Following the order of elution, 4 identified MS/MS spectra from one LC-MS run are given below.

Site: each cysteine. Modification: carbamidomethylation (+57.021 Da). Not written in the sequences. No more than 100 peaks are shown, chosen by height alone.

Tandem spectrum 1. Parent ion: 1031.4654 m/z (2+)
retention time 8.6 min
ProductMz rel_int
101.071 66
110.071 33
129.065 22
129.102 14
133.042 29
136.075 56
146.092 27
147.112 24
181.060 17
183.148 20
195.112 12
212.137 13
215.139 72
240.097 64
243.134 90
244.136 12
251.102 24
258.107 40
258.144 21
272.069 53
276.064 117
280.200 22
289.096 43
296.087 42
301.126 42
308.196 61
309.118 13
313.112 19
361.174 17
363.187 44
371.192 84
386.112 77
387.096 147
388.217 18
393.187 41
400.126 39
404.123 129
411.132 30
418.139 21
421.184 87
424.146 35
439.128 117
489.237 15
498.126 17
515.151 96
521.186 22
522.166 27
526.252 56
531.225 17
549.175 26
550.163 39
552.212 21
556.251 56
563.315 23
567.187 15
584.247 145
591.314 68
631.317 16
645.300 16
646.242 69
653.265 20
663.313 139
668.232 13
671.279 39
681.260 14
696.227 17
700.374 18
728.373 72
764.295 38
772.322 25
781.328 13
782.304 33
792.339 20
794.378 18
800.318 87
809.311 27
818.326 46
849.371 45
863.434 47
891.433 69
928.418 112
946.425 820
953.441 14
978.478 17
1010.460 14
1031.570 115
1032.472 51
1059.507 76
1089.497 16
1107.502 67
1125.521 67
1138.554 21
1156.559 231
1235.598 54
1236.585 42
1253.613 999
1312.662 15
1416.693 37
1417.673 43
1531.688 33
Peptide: IEQCDYPPLPGEHYSEK, 0.99
Matched intensity: 69%
Fragment annotation: 147.112 (y1+), 363.187 (y3+), 526.252 (y4+), 663.313 (y5+), 849.371 (y7+), 946.425 (y8+), 1059.507 (y9+), 1156.559 (y10+), 1253.613 (y11+), 1531.688 (y13+), 243.134 (b2+), 371.192 (b3+), 531.225 (b4+), 646.242 (b5+), 809.311 (b6+), 129.102 (y1-H2O+), 258.144 (y2-H2O+), 645.300 (y5-H2O+), 928.418 (y8-H2O+), 1138.554 (y10-H2O+), 1235.598 (y11-H2O+), 1236.585 (y11-NH3+), 215.139 (a2+), 195.112 (int(PP)), 240.097 (int(EQ-H2O)), 251.102 (int(YS)), 258.107 (int(EQ)), 276.064 (int(CD)), 289.096 (int(QC)), 301.126 (int(HY)), 308.196 (int(PPL)), 400.126 (int(EQC-H2O)), 404.123 (int(QCD)), 418.139 (int(EQC)), 421.184 (int(PGEH)), 439.128 (int(CDY)), 567.187 (int(QCDY)), 584.247 (int(PGEHY)), 591.314 (int(PPLPGE)), 631.317 (int(PLPGEH)), 671.279 (int(PGEHYS)), 101.071 (Imm-Q), 110.071 (Imm-H), 133.042 (Imm-C(cam)), 136.075 (Imm-Y), 244.136 (b2+ 13C)

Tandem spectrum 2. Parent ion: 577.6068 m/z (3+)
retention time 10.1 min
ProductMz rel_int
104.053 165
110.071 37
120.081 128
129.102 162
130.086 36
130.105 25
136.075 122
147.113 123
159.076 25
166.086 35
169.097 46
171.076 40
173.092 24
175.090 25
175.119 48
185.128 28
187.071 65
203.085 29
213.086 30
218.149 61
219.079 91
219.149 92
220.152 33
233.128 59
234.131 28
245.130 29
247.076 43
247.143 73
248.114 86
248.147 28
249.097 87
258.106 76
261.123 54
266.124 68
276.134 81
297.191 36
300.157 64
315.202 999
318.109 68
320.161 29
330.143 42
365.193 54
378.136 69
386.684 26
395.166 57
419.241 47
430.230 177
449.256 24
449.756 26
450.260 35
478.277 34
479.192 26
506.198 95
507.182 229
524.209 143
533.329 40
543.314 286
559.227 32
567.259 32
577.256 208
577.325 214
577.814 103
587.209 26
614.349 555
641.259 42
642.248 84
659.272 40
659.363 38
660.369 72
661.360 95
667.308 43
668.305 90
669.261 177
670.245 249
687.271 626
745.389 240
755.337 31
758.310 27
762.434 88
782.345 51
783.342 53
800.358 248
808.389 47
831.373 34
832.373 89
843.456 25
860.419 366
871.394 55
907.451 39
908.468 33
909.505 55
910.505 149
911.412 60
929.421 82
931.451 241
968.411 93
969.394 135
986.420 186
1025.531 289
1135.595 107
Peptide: QHEEYIADMALDPAK, 0.99
Matched intensity: 66%
Fragment annotation: 147.113 (y1+), 218.149 (y2+), 315.202 (y3+), 430.230 (y4+), 543.314 (y5+), 614.349 (y6+), 745.389 (y7+), 860.419 (y8+), 931.451 (y9+), 266.124 (b2+), 395.166 (b3+), 524.209 (b4+), 687.271 (b5+), 800.358 (b6+), 871.394 (b7+), 986.420 (b8+), 129.102 (y1-H2O+), 130.086 (y1-NH3+), 297.191 (y3-H2O+), 248.114 (b2-H2O+), 249.097 (b2-NH3+), 378.136 (b3-NH3+), 506.198 (b4-H2O+), 507.182 (b4-NH3+), 669.261 (b5-H2O+), 670.245 (b5-NH3+), 782.345 (b6-H2O+), 968.411 (b8-H2O+), 969.394 (b8-NH3+), 659.272 (a5+), 159.076 (int(AD-CO)), 169.097 (int(PA)), 175.090 (int(MA-CO)), 185.128 (int(IA)), 187.071 (int(AD)), 203.085 (int(MA)), 213.086 (int(DP)), 219.079 (int(DM-CO)), 247.076 (int(DM)), 300.157 (int(IAD)), 318.109 (int(ADM)), 104.053 (Imm-M), 110.071 (Imm-H), 136.075 (Imm-Y), 130.105 (y1-H2O+ 13C)

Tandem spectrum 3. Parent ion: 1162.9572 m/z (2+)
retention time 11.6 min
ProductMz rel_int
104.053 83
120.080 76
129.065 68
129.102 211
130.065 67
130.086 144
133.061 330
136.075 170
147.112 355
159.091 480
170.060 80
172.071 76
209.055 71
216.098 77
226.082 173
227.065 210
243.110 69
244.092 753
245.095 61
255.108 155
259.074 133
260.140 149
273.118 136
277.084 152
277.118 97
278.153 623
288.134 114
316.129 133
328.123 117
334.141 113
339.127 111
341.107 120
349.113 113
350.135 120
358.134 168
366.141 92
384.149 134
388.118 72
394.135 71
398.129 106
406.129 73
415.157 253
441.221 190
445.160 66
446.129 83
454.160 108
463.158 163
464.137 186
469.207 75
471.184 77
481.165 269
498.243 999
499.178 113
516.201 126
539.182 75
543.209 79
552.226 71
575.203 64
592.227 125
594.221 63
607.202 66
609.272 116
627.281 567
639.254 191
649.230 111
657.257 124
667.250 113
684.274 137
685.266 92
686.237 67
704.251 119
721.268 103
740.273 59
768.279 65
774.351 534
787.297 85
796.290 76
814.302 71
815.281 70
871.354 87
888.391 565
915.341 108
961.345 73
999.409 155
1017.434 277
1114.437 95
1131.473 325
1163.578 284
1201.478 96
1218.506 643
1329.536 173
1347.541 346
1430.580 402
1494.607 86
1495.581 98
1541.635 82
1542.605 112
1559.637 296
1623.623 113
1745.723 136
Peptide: DQNGTWEM(ox)ESNENFEGYMK, 0.99
Matched intensity: 72%
Fragment annotation: 147.112 (y1+), 278.153 (y2+), 441.221 (y3+), 498.243 (y4+), 627.281 (y5+), 774.351 (y6+), 888.391 (y7+), 1017.434 (y8+), 1131.473 (y9+), 1218.506 (y10+), 1347.541 (y11+), 1494.607 (y12+), 1623.623 (y13+), 244.092 (b2+), 358.134 (b3+), 415.157 (b4+), 516.201 (b5+), 129.102 (y1-H2O+), 130.086 (y1-NH3+), 609.272 (y5-H2O+), 871.354 (y7-NH3+), 999.409 (y8-H2O+), 1114.437 (y9-NH3+), 1201.478 (y10-NH3+), 1329.536 (y11-H2O+), 1430.580 (y12-CH4SO+), 1559.637 (y13-CH4SO+), 226.082 (b2-H2O+), 227.065 (b2-NH3+), 341.107 (b3-NH3+), 398.129 (b4-NH3+), 499.178 (b5-NH3+), 684.274 (b6-H2O+), 685.266 (b6-NH3+), 814.302 (b7-NH3+), 961.345 (b8-NH3+), 216.098 (a2+), 172.071 (int(NG)), 243.110 (int(QN)), 255.108 (int(NGT-H2O)), 259.074 (int(EM(ox)-H2O)), 260.140 (int(TW-CO)), 273.118 (int(NGT)), 277.084 (int(EM(ox))), 277.118 (int(FE)), 288.134 (int(TW)), 316.129 (int(WE)), 334.141 (int(FEG)), 350.135 (int(EGY)), 388.118 (int(EM(ox)E-H2O)), 406.129 (int(EM(ox)E)), 104.053 (Imm-M), 120.080 (Imm-F), 136.075 (Imm-Y), 159.091 (Imm-W), 245.095 (b2+ 13C)

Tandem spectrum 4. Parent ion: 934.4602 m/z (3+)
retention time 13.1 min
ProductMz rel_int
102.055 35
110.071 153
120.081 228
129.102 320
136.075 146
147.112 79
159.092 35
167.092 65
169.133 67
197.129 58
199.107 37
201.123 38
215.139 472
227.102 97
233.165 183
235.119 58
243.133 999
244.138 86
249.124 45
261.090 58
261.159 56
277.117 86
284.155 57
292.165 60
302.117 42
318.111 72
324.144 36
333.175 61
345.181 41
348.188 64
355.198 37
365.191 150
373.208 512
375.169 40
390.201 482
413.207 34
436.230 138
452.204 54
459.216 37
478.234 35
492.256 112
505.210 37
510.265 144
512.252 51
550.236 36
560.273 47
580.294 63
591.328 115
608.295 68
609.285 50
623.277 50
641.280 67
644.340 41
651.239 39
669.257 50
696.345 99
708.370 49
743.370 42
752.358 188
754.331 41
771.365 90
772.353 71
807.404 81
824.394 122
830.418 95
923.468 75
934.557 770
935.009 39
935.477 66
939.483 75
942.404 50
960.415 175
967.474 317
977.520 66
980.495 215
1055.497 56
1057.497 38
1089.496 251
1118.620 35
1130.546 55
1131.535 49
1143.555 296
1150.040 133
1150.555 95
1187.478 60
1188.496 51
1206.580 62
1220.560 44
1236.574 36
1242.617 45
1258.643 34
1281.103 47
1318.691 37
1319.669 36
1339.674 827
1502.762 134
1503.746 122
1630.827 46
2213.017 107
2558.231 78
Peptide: IEFISTMEGYKYPVYGVQWHPEK, 0.99
Matched intensity: 60%
Fragment annotation: 147.112 (y1+), 373.208 (y3+), 510.265 (y4+), 696.345 (y5+), 824.394 (y6+), 923.468 (y7+), 980.495 (y8+), 1143.555 (y9+), 1242.617 (y10+), 1339.674 (y11+), 1630.827 (y13+), 1150.040 (y19++), 1206.580 (y20++), 243.133 (b2+), 390.201 (b3+), 129.102 (y1-H2O+), 355.198 (y3-H2O+), 492.256 (y4-H2O+), 807.404 (y13-NH3++), 771.365 (b13-H2O++), 215.139 (a2+), 169.133 (int(PV-CO)), 197.129 (int(PV)), 199.107 (int(PE-CO)), 201.123 (int(IS)), 227.102 (int(PE)), 233.165 (int(FI-CO)), 235.119 (int(HP)), 249.124 (int(EF-CO)), 261.090 (int(ME)), 261.159 (int(FI)), 277.117 (int(EF)), 292.165 (int(YK)), 318.111 (int(MEG)), 324.144 (int(WH)), 348.188 (int(FIS)), 452.204 (int(QWH)), 512.252 (int(GYKY)), 550.236 (int(WHPE)), 644.340 (int(PVYGVQ)), 102.055 (Imm-E), 110.071 (Imm-H), 120.081 (Imm-F), 136.075 (Imm-Y), 159.092 (Imm-W), 244.138 (b2+ 13C)

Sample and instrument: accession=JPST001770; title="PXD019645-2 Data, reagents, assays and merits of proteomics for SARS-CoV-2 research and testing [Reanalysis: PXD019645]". Enzyme used for proteolysis: trypsin. The experiment used Orbitrap Fusion Lumos as its mass spectrometer.